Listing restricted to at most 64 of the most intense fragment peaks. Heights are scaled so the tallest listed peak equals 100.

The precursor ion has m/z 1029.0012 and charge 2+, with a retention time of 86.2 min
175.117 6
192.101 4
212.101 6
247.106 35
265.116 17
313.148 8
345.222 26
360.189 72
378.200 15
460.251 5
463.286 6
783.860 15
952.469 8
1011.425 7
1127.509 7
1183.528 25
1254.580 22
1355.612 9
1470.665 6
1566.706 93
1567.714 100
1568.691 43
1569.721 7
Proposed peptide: YTILPNTAGC[+71.0371]YTVEDAVR
Certainty: 70%
Also possible: none in contention
Precursor neutral mass: 2055.988 Da
Annotation: 175.117 y1 | 345.222 y3 | 460.251 y4 | 952.469 y8 | 1183.528 y10 | 1254.580 y11 | 1355.612 y12 | 1566.706 y14 | 783.860 y14 2+ | 265.116 b2 | 378.200 b3 | 247.106 b2-H2O | 360.189 b3-H2O | 212.101 int. PN | 313.148 int. PNT | 1567.714 y14 M+1

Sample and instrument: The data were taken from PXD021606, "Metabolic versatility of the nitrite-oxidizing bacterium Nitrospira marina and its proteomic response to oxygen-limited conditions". Source species: Nitrospira marina Nb-295. The sample: strain: Nb-295; material: cells. Proteolysis: trypsin. The mass spectrometer was Q Exactive.